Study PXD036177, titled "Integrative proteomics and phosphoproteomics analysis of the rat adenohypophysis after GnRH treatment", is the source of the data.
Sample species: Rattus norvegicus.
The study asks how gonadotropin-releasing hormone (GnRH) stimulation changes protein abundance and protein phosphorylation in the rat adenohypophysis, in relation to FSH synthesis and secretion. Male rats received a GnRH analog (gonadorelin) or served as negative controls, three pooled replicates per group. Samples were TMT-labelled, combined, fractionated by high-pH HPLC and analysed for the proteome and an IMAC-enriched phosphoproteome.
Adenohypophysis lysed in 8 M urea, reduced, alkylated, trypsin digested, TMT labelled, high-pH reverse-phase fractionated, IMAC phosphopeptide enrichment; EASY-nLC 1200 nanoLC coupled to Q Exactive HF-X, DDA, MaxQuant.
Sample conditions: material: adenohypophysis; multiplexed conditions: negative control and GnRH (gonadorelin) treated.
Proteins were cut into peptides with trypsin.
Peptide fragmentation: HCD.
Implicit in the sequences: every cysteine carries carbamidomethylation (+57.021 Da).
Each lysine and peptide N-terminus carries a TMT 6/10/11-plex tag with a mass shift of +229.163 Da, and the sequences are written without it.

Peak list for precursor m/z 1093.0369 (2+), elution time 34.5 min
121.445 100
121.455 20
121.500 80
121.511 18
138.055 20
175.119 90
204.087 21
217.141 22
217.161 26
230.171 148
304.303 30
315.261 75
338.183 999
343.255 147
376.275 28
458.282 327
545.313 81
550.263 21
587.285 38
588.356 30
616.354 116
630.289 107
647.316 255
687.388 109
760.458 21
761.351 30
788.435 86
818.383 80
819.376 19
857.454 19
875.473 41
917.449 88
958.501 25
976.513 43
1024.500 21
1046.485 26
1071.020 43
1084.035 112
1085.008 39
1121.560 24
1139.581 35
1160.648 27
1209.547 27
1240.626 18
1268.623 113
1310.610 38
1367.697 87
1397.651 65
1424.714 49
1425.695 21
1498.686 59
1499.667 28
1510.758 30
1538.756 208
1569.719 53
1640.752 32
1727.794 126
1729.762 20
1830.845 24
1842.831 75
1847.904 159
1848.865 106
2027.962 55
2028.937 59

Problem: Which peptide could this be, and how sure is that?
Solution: IDSAATSTYEVGNPPDYR [firm, 99%]

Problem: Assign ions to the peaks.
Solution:
| m/z | ion |
|---|---|
| 338.183 | y2+ |
| 458.282 | b2+ |
| 647.316 | y5+ |
| 1538.756 | b13+ |
| 1847.904 | b16+ |
| 230.171 | whole tag |
| 343.255 | b1+ |
| 1727.794 | y16+ |
| 616.354 | b4+ |
| 1268.623 | b10+ |
| 1084.035 | p-H2O++ |
| 687.388 | b5+ |
| 630.289 | y5-NH3+ |
| 175.119 | y1+ |
| 917.449 | y8+ |
| 1367.697 | b11+ |
| 788.435 | b6+ |
| 545.313 | b3+ |
| 818.383 | y7+ |
| 315.261 | a1+ |
| 1842.831 | y17+ |
| 1397.651 | y12+ |
| 1498.686 | y13+ |
| 1569.719 | y14+ |
| 1424.714 | b12+ |
| 976.513 | b8+ |
| 875.473 | b7+ |
| 1310.610 | y11+ |
| 1139.581 | b9+ |
| 1640.752 | y15+ |
| 761.351 | y6+ |
| 1510.758 | a13+ |
| 588.356 | a4+ |
| 1209.547 | y10+ |
| 1046.485 | y9+ |
| 958.501 | b8-H2O+ |
| 1830.845 | b16-NH3+ |
| 1121.560 | b9-H2O+ |
| 550.263 | y4+ |
| 857.454 | b7-H2O+ |
| 1240.626 | a10+ |

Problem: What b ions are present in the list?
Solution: b1, b2, b3, b4, b5, b6, b7, b8, b9, b10, b11, b12, b13 and b16.

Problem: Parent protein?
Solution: Low molecular weight phosphotyrosine protein phosphatase (Acp1, P41498), residues 42 to 59.